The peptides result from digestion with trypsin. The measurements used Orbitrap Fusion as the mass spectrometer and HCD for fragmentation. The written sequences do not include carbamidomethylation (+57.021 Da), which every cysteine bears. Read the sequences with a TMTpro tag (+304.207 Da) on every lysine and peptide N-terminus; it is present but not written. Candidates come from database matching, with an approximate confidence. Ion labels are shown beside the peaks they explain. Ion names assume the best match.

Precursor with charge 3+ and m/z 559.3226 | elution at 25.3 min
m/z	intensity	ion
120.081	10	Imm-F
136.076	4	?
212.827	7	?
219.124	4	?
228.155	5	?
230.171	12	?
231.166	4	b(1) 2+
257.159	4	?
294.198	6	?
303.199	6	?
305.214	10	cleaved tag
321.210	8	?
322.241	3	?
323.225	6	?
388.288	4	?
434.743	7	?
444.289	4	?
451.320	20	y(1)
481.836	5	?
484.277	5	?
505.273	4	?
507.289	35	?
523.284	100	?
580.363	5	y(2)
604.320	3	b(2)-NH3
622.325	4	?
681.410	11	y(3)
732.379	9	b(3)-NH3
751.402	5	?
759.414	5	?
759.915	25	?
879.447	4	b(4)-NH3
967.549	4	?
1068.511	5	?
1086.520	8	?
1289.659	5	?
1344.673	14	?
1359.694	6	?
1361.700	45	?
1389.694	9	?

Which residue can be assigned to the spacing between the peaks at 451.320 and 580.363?
Gap 129.043: glutamate (E), residue mass 129.043.

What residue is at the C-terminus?
K, lysine.

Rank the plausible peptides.
RCQFVTEK (prob. 99%)